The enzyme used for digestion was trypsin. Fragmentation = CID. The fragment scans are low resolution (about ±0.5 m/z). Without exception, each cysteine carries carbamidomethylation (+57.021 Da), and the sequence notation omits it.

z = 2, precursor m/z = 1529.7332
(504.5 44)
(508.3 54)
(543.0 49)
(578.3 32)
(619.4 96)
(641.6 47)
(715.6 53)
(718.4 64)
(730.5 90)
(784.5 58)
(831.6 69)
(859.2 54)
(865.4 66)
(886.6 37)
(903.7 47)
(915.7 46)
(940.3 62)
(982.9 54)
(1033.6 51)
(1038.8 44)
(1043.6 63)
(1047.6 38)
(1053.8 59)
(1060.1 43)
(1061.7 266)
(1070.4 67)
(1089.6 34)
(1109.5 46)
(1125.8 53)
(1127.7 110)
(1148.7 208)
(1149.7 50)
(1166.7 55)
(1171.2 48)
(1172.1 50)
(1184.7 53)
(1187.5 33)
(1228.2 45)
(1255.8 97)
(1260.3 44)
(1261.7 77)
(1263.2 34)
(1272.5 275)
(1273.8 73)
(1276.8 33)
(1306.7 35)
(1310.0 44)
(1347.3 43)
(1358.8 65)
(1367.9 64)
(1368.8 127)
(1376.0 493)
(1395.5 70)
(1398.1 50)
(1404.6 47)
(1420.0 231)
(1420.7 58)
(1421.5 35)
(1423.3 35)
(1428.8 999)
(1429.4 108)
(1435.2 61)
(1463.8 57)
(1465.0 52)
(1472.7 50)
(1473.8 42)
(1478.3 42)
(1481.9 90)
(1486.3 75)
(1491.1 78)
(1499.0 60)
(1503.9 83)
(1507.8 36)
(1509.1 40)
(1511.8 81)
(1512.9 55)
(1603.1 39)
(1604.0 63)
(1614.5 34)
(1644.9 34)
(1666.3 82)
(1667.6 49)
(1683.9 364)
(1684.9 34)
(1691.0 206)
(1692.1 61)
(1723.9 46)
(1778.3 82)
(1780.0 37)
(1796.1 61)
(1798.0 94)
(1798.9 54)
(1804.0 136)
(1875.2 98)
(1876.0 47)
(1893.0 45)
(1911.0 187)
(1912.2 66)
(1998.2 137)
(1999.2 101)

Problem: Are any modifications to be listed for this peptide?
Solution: None.

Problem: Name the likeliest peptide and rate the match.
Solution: SDPTDGHGGFGVGALSLDNISPVFVDVEEK
Assignment confidence: 0.99
Alternative assignments: -

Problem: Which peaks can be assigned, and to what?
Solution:
504.5  y4
619.4  y5
718.4  y6
865.4  y7
1043.6  y9-H2O
1061.7  y9
1109.5  b12-H2O
1127.7  b12
1148.7  y10
1149.7  y10 13C
1166.7  b13-H2O
1184.7  b13
1255.8  b14
1261.7  y11
1272.5  y25^2+
1358.8  y12-NH3
1368.8  b15
1376.0  y12
1420.0  y28-H2O^2+
1428.8  y28^2+
1486.3  y29^2+
1604.0  y14
1683.9  b18
1684.9  b18 13C
1691.0  y15
1692.1  y15 13C
1798.0  b19
1798.9  b19 13C
1804.0  y16
1875.2  y17
1876.0  y17 13C
1893.0  b20-H2O
1911.0  b20
1912.2  b20 13C
1998.2  b21
1999.2  b21 13C

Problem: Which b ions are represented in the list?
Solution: b12, b13, b14, b15, b18, b19, b20 and b21.

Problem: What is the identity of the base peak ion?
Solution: The peak at m/z 1428.8 is assigned to y28^2+, which represents the last 28 residues (PTDGHGGFGVGALSLDNISPVFVDVEEK), charge 2+.

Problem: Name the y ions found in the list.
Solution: y4, y5, y6, y7, y9, y10, y11, y12, y14, y15, y16, y17, y25, y28 and y29.

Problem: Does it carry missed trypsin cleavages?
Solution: None were missed.